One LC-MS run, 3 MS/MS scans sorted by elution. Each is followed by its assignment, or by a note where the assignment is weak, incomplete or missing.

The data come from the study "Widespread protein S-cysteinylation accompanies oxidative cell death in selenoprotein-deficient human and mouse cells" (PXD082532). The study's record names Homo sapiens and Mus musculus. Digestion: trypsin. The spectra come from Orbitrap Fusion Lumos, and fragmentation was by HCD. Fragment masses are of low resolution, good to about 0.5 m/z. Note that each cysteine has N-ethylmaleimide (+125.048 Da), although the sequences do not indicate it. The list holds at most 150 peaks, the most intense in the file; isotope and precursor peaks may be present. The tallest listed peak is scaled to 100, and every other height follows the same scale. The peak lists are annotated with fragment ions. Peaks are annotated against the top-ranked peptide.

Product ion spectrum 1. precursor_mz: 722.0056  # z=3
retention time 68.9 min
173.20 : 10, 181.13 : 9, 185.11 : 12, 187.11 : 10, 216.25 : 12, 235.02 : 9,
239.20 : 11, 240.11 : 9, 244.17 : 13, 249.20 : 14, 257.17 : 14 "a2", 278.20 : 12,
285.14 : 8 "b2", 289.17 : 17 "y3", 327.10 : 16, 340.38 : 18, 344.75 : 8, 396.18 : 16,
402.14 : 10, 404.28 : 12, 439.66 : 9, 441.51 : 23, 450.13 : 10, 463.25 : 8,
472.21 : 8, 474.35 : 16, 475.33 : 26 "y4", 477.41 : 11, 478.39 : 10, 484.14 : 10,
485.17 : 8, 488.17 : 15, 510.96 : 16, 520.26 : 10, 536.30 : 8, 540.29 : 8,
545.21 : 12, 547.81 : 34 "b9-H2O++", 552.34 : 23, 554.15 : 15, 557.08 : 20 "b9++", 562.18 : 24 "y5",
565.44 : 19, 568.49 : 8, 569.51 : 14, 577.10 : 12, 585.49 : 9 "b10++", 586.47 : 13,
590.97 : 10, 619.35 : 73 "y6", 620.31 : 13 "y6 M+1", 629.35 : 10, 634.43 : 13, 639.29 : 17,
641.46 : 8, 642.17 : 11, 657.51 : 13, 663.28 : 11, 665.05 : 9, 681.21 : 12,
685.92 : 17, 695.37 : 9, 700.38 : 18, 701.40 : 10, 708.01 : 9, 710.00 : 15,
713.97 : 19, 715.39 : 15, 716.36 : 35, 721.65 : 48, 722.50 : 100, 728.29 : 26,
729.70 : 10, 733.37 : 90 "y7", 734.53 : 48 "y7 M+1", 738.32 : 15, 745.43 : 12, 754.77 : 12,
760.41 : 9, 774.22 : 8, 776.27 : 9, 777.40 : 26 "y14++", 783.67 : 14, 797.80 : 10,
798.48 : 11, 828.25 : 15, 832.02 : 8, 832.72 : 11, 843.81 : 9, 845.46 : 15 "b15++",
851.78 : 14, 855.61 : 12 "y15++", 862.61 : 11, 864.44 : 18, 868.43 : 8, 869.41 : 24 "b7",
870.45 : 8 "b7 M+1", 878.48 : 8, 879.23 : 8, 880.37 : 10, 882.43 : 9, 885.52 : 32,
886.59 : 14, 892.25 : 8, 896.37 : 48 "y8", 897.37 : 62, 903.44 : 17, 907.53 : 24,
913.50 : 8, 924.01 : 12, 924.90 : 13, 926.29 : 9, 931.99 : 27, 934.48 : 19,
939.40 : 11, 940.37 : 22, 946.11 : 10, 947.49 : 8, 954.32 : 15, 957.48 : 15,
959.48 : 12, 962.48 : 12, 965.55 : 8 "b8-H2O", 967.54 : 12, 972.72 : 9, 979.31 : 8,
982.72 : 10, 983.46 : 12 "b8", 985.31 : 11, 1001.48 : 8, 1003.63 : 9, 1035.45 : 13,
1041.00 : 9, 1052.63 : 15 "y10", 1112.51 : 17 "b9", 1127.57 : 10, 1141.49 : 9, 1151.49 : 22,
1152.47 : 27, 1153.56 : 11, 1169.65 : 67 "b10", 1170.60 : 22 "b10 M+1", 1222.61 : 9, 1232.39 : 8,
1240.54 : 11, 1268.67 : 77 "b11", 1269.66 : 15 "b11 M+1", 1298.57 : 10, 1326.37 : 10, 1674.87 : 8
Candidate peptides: {"(ac)-ELGLREENEGVYNGSWGGR": 0.45}
Observed mass: 2162.995 Da

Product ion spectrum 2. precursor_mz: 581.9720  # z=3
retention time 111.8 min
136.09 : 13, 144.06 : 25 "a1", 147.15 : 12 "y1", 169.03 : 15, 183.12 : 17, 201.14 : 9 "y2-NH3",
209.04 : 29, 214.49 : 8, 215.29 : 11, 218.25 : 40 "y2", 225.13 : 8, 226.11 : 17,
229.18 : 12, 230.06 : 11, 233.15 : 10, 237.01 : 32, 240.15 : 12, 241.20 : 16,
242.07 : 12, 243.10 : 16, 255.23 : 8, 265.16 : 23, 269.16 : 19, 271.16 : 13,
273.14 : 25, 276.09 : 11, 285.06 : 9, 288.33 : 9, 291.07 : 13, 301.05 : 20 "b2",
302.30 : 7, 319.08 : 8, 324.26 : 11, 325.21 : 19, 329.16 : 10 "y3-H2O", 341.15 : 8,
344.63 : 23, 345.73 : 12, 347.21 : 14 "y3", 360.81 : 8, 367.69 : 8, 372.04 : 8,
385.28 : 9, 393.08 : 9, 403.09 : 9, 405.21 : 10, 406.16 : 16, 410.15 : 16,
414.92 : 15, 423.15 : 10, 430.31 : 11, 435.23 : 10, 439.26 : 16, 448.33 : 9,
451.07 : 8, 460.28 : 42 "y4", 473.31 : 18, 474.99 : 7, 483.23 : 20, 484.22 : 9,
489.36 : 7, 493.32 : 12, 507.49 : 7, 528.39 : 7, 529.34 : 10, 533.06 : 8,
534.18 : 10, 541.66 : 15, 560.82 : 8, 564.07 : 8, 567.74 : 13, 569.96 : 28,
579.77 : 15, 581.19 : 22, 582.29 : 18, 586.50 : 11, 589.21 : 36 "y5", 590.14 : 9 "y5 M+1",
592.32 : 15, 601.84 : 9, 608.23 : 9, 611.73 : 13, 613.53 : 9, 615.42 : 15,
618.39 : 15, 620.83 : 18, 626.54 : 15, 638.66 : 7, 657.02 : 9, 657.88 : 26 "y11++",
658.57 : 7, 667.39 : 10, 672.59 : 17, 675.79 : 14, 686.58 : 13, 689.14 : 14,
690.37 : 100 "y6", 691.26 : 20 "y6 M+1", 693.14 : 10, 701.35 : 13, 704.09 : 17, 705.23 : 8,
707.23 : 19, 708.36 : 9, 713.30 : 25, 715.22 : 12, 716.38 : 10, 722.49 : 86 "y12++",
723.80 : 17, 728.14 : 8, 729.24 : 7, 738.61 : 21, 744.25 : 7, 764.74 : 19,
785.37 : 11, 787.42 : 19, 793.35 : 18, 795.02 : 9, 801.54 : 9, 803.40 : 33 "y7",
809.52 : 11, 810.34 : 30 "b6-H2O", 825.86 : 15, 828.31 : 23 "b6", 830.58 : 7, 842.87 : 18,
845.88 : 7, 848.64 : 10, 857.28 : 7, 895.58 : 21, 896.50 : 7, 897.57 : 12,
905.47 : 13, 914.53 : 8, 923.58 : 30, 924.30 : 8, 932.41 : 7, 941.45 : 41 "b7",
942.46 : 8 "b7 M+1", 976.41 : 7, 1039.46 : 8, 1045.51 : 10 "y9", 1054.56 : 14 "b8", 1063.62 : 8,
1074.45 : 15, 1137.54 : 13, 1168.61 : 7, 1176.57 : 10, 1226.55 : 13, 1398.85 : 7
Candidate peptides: {"(ac)-EEELREILTELEAK": 0.85}
Elemental formula: C75H126N18O29
Observed mass: 1742.894 Da
Stretches of unproven order: E1-E2, L4-R5

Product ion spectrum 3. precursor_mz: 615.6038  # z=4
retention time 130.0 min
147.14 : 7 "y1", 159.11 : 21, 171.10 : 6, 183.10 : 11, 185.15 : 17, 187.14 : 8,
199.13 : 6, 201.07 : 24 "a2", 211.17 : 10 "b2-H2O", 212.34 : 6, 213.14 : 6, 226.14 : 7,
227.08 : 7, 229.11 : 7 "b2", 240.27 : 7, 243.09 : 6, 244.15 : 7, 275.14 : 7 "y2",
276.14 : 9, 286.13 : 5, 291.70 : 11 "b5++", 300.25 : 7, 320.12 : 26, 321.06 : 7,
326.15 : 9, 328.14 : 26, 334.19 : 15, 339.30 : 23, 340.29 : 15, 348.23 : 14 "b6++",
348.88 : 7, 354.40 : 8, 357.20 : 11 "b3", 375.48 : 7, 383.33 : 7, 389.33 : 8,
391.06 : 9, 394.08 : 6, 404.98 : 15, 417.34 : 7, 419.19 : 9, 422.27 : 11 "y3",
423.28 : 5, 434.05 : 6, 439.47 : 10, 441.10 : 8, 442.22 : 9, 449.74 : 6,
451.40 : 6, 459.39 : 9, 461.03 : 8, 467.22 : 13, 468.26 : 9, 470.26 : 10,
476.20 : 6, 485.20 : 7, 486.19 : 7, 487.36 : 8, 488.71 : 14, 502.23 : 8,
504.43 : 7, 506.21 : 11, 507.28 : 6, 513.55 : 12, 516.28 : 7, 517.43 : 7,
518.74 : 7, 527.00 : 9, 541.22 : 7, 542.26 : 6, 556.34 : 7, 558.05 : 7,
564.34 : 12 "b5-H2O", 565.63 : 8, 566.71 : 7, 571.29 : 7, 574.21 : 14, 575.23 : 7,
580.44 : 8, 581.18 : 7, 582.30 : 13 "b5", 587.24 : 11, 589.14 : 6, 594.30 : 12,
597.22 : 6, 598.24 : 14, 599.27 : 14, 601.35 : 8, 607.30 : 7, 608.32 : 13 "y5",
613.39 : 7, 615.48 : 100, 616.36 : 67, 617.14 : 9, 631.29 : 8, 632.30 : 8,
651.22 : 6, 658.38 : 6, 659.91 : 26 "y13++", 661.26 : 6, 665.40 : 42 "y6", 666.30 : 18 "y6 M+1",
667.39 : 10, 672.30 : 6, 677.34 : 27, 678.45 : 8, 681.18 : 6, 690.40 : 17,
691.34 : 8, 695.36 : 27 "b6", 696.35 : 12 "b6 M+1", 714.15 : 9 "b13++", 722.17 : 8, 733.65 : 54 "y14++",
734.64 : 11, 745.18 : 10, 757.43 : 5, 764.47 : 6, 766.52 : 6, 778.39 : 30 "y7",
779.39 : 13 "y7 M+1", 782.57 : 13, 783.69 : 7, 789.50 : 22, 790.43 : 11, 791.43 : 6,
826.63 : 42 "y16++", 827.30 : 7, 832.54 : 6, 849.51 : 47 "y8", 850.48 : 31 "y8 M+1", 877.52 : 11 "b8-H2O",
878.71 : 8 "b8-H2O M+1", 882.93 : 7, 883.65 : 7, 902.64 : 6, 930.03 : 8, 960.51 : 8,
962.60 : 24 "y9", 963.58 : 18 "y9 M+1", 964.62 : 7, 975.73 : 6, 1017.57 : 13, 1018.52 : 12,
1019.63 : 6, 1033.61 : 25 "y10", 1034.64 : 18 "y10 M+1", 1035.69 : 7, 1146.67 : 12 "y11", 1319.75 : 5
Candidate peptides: {"(ac)-SVKPQILSVFGDIALAIGGEFKK": 0.70, "SVK(ac)PQILSVFGDIALAIGGEFKK": 0.10}
Too few site-determining ions to place the modification firmly.
Observed mass: 2458.386 Da